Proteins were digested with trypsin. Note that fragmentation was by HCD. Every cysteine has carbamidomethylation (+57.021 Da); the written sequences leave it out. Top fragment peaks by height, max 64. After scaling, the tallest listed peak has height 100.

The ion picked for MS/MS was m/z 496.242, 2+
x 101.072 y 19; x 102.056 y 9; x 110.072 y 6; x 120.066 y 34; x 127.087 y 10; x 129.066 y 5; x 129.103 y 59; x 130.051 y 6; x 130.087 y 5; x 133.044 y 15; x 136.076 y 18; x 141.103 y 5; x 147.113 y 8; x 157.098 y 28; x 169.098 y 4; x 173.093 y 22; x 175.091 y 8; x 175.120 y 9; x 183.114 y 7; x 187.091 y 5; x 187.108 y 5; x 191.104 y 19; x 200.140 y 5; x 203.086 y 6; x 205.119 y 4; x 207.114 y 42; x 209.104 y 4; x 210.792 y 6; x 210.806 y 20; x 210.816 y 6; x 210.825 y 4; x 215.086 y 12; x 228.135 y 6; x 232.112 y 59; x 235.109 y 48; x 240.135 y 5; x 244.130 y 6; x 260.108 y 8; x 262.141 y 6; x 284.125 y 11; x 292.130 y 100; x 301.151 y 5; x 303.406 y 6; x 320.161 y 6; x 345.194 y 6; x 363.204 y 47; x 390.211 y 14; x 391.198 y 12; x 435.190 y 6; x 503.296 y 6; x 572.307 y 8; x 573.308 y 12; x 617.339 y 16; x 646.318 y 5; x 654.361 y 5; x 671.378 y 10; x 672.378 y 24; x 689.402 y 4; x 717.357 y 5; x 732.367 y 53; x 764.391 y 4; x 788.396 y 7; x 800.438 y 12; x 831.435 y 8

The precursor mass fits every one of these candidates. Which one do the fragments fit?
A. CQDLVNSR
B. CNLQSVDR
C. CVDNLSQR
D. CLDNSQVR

CVDNLSQR, labeled C.

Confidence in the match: 0.90
Assignments: 175.120: y1 +R | 390.211: y3 +SQ | 503.296: y4 +L | 617.339: y5 +N | 732.367: y6 +D | 831.435: y7 +V | 260.108: b2 +CV | 133.044: a1 | 232.112: a2 | 101.072: imm. Q